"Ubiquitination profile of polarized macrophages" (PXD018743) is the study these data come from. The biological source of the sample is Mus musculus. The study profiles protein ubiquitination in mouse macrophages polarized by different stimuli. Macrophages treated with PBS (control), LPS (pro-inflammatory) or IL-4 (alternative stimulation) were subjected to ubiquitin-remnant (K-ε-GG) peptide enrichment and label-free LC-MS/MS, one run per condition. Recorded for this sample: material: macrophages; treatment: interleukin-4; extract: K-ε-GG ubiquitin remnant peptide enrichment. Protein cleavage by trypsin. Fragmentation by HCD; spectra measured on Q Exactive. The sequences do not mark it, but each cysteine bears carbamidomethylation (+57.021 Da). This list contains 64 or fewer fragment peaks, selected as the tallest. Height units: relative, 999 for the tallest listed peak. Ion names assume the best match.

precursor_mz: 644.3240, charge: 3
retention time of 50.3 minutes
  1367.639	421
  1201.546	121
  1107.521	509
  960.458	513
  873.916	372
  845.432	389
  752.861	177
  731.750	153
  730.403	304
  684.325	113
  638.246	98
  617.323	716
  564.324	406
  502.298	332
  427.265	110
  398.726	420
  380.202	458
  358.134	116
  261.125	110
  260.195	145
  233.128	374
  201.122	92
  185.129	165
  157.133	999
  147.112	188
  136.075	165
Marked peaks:
ion	m/z
y1	147.112
y2	260.195
y4	502.298
y5	617.323
y6	730.403
y7	845.432
y8	960.458
y9	1107.521
y11	1367.639
y11++	684.325
y12++	752.861
y13++	873.916
b2	185.129
b3	427.265
b4	564.324
b9	1201.546
a2	157.133
internal DNQ	358.134
internal K[GG]H	380.202
internal PYFDD	638.246
immonium Y	136.075
Leading candidate: ALK[GG]HPYFDDLDNQIK, probability 0.99
Mods: a diglycine remnant of ubiquitin on K3 | Error: -4.3 ppm | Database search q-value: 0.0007 | Measured neutral mass: 1929.950 Da | Order taken from the database: A1-L2, P5-Y6, N12-Q13